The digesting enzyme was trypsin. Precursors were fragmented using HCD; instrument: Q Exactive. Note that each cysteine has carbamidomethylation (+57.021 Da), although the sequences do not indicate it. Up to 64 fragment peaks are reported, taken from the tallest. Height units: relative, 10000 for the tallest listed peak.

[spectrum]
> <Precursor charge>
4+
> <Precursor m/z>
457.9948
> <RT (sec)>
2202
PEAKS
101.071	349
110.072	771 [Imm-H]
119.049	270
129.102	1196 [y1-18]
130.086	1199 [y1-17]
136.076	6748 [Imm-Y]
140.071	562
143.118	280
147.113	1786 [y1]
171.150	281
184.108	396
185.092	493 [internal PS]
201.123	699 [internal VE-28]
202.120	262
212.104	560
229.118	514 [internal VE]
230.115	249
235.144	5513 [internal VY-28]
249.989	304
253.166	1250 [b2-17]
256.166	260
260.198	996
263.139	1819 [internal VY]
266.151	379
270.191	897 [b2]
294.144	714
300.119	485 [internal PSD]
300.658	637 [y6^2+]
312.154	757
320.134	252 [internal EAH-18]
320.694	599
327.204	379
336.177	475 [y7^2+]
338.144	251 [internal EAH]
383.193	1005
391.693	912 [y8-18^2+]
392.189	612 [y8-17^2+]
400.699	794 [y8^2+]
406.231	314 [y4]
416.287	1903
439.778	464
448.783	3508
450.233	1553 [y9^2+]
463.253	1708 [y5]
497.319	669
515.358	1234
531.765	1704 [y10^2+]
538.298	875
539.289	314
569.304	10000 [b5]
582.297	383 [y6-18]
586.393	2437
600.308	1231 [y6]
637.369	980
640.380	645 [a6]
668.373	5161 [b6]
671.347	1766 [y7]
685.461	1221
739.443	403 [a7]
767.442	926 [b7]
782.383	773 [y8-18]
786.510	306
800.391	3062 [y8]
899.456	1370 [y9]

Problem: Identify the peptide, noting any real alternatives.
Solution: LRPSDVVYVEAHGTGTK 99%